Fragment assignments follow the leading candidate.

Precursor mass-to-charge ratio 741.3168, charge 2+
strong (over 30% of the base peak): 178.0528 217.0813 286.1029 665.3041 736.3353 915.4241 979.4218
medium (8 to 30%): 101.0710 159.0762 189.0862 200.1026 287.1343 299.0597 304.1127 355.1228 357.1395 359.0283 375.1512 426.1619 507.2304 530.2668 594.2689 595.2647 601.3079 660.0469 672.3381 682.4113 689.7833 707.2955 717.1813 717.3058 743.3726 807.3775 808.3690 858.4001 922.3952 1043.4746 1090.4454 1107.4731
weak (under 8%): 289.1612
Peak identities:
289.1612: y3 +GGR
507.2304: y5 +AM[+15.9949]
594.2689: y6 +S
665.3041: y7 +A
736.3353: y8 +A
807.3775: y9 +A
922.3952: y10 +D
979.4218: y11 +G
1107.4731: y12 +Q
217.0813: b2 +SE
304.1127: b3 +S
375.1512: b4 +A
530.2668: y6-CH4SO
672.3381: y8-CH4SO
743.3726: y9-CH4SO
858.4001: y10-CH4SO
915.4241: y11-CH4SO
1090.4454: y12-NH3
286.1029: b3-H2O
357.1395: b4-H2O
189.0862: a2
159.0762: internal SA
200.1026: internal AQ
287.1343: internal SAQ
101.0710: Q immonium
Likeliest peptide: SESAQGDAAASAM[+15.9949]GGR - confident
Modifications: oxidation on M13; Share of listed intensity explained: 65%; Bonds covered: 11 of 15; Observed mass: 1480.619 Da; Order not fixed by the main ion series: S1-E2, A12-M13, G14-R16

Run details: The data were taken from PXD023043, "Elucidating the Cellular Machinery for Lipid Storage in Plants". Sample source (organism): Nicotiana benthamiana. Proteins were proteolysed with trypsin. Instrument of acquisition: Q Exactive.